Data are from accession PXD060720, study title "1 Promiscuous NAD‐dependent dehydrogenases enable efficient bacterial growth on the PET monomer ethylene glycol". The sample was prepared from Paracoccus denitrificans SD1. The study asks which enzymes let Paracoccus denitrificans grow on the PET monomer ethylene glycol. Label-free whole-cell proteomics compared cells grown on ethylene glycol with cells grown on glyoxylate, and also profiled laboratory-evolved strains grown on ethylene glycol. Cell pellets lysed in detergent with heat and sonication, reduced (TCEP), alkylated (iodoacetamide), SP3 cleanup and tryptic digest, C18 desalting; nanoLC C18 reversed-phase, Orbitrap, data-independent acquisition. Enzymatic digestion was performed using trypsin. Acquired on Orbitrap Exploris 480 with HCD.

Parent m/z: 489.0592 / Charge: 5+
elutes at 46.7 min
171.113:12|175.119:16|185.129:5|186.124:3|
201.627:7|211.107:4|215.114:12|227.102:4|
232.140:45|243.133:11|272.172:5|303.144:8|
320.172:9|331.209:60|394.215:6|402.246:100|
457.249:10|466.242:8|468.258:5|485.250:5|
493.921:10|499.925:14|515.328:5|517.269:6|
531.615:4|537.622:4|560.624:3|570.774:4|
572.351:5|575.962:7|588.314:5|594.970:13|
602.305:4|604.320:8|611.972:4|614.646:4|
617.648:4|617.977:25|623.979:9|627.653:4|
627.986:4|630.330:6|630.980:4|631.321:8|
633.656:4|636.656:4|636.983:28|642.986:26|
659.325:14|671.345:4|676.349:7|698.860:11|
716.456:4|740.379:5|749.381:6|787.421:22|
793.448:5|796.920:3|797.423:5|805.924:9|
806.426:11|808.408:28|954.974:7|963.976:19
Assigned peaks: 175.119 y1; 232.140 y2; 331.209 y3; 402.246 y4; 201.627 y4 2+; 515.328 y5; 572.351 y6; 320.172 b2; 602.305 b6; 659.325 b7; 787.421 b8; 394.215 b8 2+; 630.330 b12 2+; 698.860 b13 2+; 466.242 b13 3+; 749.381 b14 2+; 499.925 b14 3+; 805.924 b15 2+; 537.622 b15 3+; 575.962 b16 3+; 594.970 b17 3+; 623.979 b18 3+; 963.976 b19 2+; 642.986 b19 3+; 215.114 y2-NH3; 303.144 b2-NH3; 740.379 b14-H2O 2+; 796.920 b15-H2O 2+; 954.974 b19-H2O 2+; 171.113 internal-GL; 185.129 internal-LA; 186.124 internal-GK; 227.102 internal-PE; 468.258 internal-PAGGGK; 485.250 internal-FVHT; 797.423 b15-H2O 2+ 13C; 806.426 b15 2+ 13C
Putative peptide: YRPAGGGKPEFVHTLN[Deamidated]GSGLAVGR, 95%
PTMs: deamidation on N16
Theoretical neutral mass: 2440.2611 Da
Precursor error: -0.6 ppm
Bond coverage: 16 of 23
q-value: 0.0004
From protein: Serine--tRNA ligase (serS, A1B4S2)
Residues: 368-391
Species: Paracoccus denitrificans
Order not shown by the fragments: Y1-R2, P3-G6, P9-V12